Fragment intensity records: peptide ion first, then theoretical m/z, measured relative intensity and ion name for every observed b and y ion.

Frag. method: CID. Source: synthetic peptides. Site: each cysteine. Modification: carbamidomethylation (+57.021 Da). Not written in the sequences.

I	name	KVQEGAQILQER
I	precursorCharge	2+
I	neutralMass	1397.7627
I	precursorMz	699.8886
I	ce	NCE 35
m/z	Int. [%]	label
228.171	4.9	b(2)
304.162	11.4	y(2)
356.229	7.1	b(3)
371.198	1.1	b(7)++
427.740	1.0	b(8)++
432.220	29.0	y(3)
457.756	2.9	y(8)++
484.282	1.8	b(9)++
485.272	14.4	b(4)
522.278	1.3	y(9)++
542.293	4.2	b(5)
545.304	58.0	y(4)
548.311	0.5	b(10)++
586.307	8.6	y(10)++
612.833	2.6	b(11)++
613.330	11.3	b(6)
635.841	13.6	y(11)++
658.388	34.0	y(5)
741.389	8.4	b(7)
786.447	38.8	y(6)
854.473	16.2	b(8)
857.484	21.8	y(7)
914.505	100.0	y(8)
967.557	20.0	b(9)
1043.548	59.5	y(9)
1095.616	3.6	b(10)
1171.607	60.3	y(10)
1224.658	5.9	b(11)
1270.675	26.9	y(11)
//

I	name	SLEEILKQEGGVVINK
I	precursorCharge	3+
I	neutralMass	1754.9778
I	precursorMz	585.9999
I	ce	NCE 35
m/z	Int. [%]	label
201.123	8.3	b(2)
237.158	0.1	y(4)++
261.156	8.5	y(2)
286.692	1.4	y(5)++
315.203	2.2	y(6)++
330.166	4.9	b(3)
343.713	1.5	y(7)++
374.240	20.8	y(3)
407.239	2.9	b(7)++
408.235	2.2	y(8)++
459.209	4.9	b(4)
471.269	16.3	b(8)++
472.264	22.2	y(9)++
473.308	54.2	y(4)
535.790	82.5	b(9)++
536.311	82.5	y(10)++
564.301	43.5	b(10)++
572.293	27.5	b(5)
572.377	27.5	y(5)
592.812	14.1	b(11)++
592.854	14.1	y(11)++
629.398	33.7	y(6)
642.346	50.3	b(12)++
649.396	18.3	y(12)++
685.377	26.0	b(6)
686.420	63.7	y(7)
691.880	30.2	b(13)++
713.917	38.4	y(13)++
748.422	16.4	b(14)++
778.438	100.0	y(14)++
805.443	12.7	b(15)++
813.472	16.3	b(7)
815.462	14.6	y(8)
941.530	8.4	b(8)
943.521	8.4	y(9)
1070.573	2.7	b(9)
1071.616	2.8	y(10)
1127.594	0.8	b(10)
1184.616	6.2	b(11)
1184.700	6.2	y(11)
1283.684	0.8	b(12)
1382.753	0.1	b(13)
//

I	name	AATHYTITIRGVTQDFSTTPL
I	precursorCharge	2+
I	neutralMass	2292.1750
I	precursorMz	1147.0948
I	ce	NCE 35
m/z	Int. [%]	label
330.202	0.9	y(3)
381.188	1.7	b(4)
431.250	0.2	y(4)
518.282	3.5	y(5)
544.251	6.4	b(5)
593.322	2.0	b(11)++
645.299	7.6	b(6)
661.341	0.5	y(12)++
665.350	0.8	y(6)
693.380	7.6	b(13)++
717.883	1.2	y(13)++
757.410	6.3	b(14)++
758.383	8.2	b(7)
768.407	1.3	y(14)++
780.377	3.1	y(7)
814.923	13.9	b(15)++
859.431	6.1	b(8)
875.473	3.4	y(16)++
888.457	29.6	b(16)++
908.436	6.3	y(8)
931.973	21.0	b(17)++
972.515	6.7	b(9)
982.497	20.1	b(18)++
1009.484	8.1	y(9)
1033.021	100.0	b(19)++
1081.547	11.0	b(20)++
1111.576	12.6	y(20)++
1128.616	79.1	b(10)
1165.573	0.3	y(11)
1185.637	3.0	b(11)
1284.706	39.5	b(12)
1321.675	18.6	y(12)
1385.754	8.7	b(13)
1434.759	7.3	y(13)
1513.812	18.3	b(14)
1535.806	18.6	y(14)
1628.839	16.2	b(15)
1648.891	5.3	y(15)
1749.938	9.7	y(16)
1775.907	6.2	b(16)
1862.940	2.7	b(17)
1913.001	3.0	y(17)
1963.987	2.8	b(18)
//

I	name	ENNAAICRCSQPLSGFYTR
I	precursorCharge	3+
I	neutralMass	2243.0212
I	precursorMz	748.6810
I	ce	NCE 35
m/z	Int. [%]	label
220.119	0.1	y(3)++
244.093	2.2	b(2)
276.167	0.8	y(2)
322.164	0.6	y(5)++
358.136	1.6	b(3)
422.222	0.5	y(7)++
429.173	3.0	b(4)
439.230	3.6	y(3)
465.217	3.0	b(8)++
470.748	29.5	y(8)++
500.210	3.0	b(5)
534.777	1.8	y(9)++
545.232	2.2	b(9)++
578.293	2.3	y(10)++
586.298	4.0	y(4)
588.748	6.3	b(10)++
613.294	3.7	b(6)
643.320	24.8	y(5)
652.777	20.5	b(11)++
658.309	2.8	y(11)++
701.304	3.3	b(12)++
730.352	32.3	y(6)
736.359	12.1	y(12)++
773.325	0.8	b(7)
801.362	7.8	b(14)++
816.375	49.5	y(13)++
829.872	1.7	b(15)++
843.436	6.3	y(7)
872.917	40.5	y(14)++
903.406	1.7	b(16)++
908.435	48.6	y(15)++
929.426	1.2	b(8)
940.489	100.0	y(8)
943.954	16.8	y(16)++
984.938	0.9	b(17)++
1000.975	11.6	y(17)++
1035.462	0.4	b(18)++
1057.997	0.4	y(18)++
1068.547	3.8	y(9)
1089.456	0.9	b(9)
1155.579	1.0	y(10)
1176.488	2.4	b(10)
1304.547	9.8	b(11)
1315.610	0.6	y(11)
1514.684	0.1	b(13)
//

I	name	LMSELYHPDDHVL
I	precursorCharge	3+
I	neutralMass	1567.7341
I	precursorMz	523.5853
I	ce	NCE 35
m/z	Int. [%]	label
231.170	0.4	y(2)
242.132	0.5	y(4)++
245.132	10.3	b(2)
332.164	0.6	b(3)
348.172	1.6	y(6)++
368.229	0.2	y(3)
416.701	1.1	y(7)++
461.206	0.9	b(4)
483.256	3.1	y(4)
486.236	1.0	b(8)++
498.233	4.0	y(8)++
543.750	0.1	b(9)++
554.775	4.8	y(9)++
574.291	0.9	b(5)
598.283	0.2	y(5)
601.263	0.1	b(10)++
619.296	4.6	y(10)++
662.812	100.0	y(11)++
669.793	4.4	b(11)++
695.336	2.4	y(6)
719.327	11.1	b(12)++
728.332	16.3	y(12)++
737.354	0.4	b(6)
832.395	0.7	y(7)
874.413	0.2	b(7)
995.458	0.1	y(8)
1108.542	0.1	y(9)
//

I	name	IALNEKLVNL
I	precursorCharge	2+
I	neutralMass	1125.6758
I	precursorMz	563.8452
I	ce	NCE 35
m/z	Int. [%]	label
185.128	13.6	b(2)
246.145	41.7	y(2)
298.213	8.7	b(3)
345.213	7.1	y(3)
358.221	0.1	y(6)++
412.255	6.4	b(4)
415.243	0.4	y(7)++
441.276	5.2	b(8)++
458.297	2.8	y(4)
471.785	36.7	y(8)++
498.298	61.7	b(9)++
507.303	8.7	y(9)++
541.298	29.1	b(5)
586.392	13.8	y(5)
669.393	4.5	b(6)
715.435	14.7	y(6)
782.477	12.5	b(7)
829.478	33.5	y(7)
881.545	100.0	b(8)
942.562	39.0	y(8)
995.588	7.2	b(9)
1013.599	7.9	y(9)
//

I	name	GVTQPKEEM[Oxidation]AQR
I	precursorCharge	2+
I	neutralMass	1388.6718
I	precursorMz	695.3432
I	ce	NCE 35
m/z	Int. [%]	label
258.145	5.0	b(3)
303.178	1.2	y(2)
306.179	0.4	b(6)++
374.215	2.7	y(3)
386.203	2.8	b(4)
435.222	0.1	b(8)++
454.219	1.7	y(7)++
483.256	1.3	b(5)
502.745	39.1	y(8)++
508.740	0.2	b(9)++
521.250	7.5	y(4)
544.258	0.2	b(10)++
566.774	2.1	y(9)++
608.287	1.5	b(11)++
611.351	1.0	b(6)
617.298	34.8	y(10)++
650.293	14.6	y(5)
666.832	1.9	y(11)++
740.394	5.8	b(7)
779.335	15.4	y(6)
869.436	7.5	b(8)
907.430	6.3	y(7)
1004.483	100.0	y(8)
1016.472	1.0	b(9)
1087.509	1.1	b(10)
1132.542	2.8	y(9)
1215.567	2.5	b(11)
1233.589	2.2	y(10)
//

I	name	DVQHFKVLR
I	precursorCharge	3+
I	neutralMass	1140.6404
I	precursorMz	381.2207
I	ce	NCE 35
m/z	Int. [%]	label
175.119	3.7	y(1)
194.139	1.6	y(3)++
215.103	15.0	b(2)
258.187	3.4	y(4)++
288.203	9.4	y(2)
331.721	25.9	y(5)++
343.161	51.6	b(3)
387.271	15.5	y(3)
400.250	34.0	y(6)++
427.730	1.4	b(7)++
464.280	100.0	y(7)++
480.220	4.7	b(4)
484.272	0.7	b(8)++
513.814	3.7	y(8)++
515.366	3.9	y(4)
627.289	1.8	b(5)
662.435	5.3	y(5)
755.383	0.7	b(6)
799.494	0.3	y(6)
854.452	0.1	b(7)
//

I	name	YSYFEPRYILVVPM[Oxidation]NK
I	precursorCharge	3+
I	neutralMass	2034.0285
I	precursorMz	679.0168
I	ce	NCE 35
m/z	Int. [%]	label
204.599	0.1	y(3)++
251.103	5.0	b(2)
253.126	1.1	y(4)++
261.156	1.0	y(2)
302.660	1.0	y(5)++
352.194	1.0	y(6)++
408.736	3.7	y(7)++
414.166	1.9	b(3)
465.278	0.7	y(8)++
472.219	0.9	b(7)++
505.244	57.4	y(4)
553.751	3.5	b(8)++
561.234	3.4	b(4)
604.312	26.9	y(5)
610.293	20.0	b(9)++
624.860	2.2	y(10)++
666.835	24.6	b(10)++
673.387	2.4	y(11)++
690.277	2.8	b(5)
703.381	30.3	y(6)
716.369	50.5	b(11)++
737.908	27.3	y(12)++
765.903	42.3	b(12)++
787.330	1.2	b(6)
811.442	63.6	y(13)++
814.430	0.8	b(13)++
816.465	22.3	y(7)
892.974	100.0	y(14)++
929.549	1.0	y(8)
936.490	24.6	y(15)++
943.431	1.6	b(7)
1092.612	0.7	y(9)
1106.494	2.2	b(8)
1219.578	5.2	b(9)
1332.662	3.3	b(10)
1345.766	0.1	y(11)
1431.731	2.2	b(11)
1530.799	0.4	b(12)
1774.887	0.1	b(14)
//

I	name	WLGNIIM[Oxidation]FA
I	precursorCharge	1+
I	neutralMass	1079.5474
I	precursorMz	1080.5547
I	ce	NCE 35
m/z	Int. [%]	label
357.192	2.6	b(3)
384.159	15.6	y(3)
471.235	9.3	b(4)
497.243	23.4	y(4)
584.319	42.3	b(5)
610.327	5.8	y(5)
697.403	74.3	b(6)
724.370	5.9	y(6)
781.391	31.7	y(7)
844.439	50.2	b(7)
894.475	8.4	y(8)
991.507	100.0	b(8)
//

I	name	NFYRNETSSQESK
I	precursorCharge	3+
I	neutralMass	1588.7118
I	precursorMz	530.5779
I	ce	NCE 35
m/z	Int. [%]	label
182.097	0.1	y(3)++
234.145	14.7	y(2)
246.127	0.2	y(4)++
262.119	9.3	b(2)
289.643	0.6	y(5)++
291.145	0.2	b(4)++
333.159	1.4	y(6)++
348.167	0.3	b(5)++
363.187	0.8	y(3)
383.682	2.0	y(7)++
412.688	5.5	b(6)++
425.182	1.5	b(3)
448.204	0.5	y(8)++
463.212	10.7	b(7)++
491.246	2.2	y(4)
505.225	1.3	y(9)++
506.728	2.2	b(8)++
550.244	0.4	b(9)++
578.278	5.0	y(5)
581.283	0.5	b(4)
583.276	5.2	y(10)++
614.273	0.7	b(10)++
664.807	100.0	y(11)++
665.310	100.0	y(6)
678.794	1.6	b(11)++
695.326	0.7	b(5)
722.310	0.9	b(12)++
738.342	4.5	y(12)++
766.358	6.4	y(7)
824.369	1.6	b(6)
895.400	0.2	y(8)
925.416	0.6	b(7)
1009.443	0.1	y(9)
1012.448	0.2	b(8)
//